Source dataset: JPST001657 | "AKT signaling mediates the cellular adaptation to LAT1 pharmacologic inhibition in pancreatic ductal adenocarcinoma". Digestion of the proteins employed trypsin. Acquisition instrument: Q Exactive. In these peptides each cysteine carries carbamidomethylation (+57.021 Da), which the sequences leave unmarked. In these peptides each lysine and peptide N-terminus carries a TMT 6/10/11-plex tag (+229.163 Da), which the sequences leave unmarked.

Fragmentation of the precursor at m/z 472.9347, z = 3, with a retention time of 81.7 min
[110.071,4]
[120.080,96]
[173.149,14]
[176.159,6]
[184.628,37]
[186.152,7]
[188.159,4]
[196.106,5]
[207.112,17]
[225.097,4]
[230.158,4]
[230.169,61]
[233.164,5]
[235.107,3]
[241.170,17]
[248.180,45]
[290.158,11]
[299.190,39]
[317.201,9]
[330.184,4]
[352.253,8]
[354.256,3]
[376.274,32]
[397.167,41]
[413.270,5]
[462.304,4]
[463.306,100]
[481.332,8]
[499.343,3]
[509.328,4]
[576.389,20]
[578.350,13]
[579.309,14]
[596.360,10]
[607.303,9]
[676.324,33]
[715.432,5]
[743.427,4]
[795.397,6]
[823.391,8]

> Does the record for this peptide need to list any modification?
Yep: phosphorylation on S1.

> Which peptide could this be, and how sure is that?
S[Phospho]PISFLSK
Match confidence: 99%

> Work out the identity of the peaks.
- y1, 376.274
- y2, 463.306
- y3, 576.389
- b1, 397.167
- b3, 607.303
- b3-H3PO4, 509.328
- b4-H3PO4, 596.360
- b4-H2O, 676.324
- b5-H3PO4, 743.427
- b5-H2O, 823.391
- a3, 579.309
- int. SF-CO, 207.112
- int. SF, 235.107
- F immonium, 120.080
- intact tag, 230.169

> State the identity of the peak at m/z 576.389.
m/z 576.389, ion y3, the last 3 residues (LSK), charge 1+.

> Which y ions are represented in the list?
y1, y2 and y3.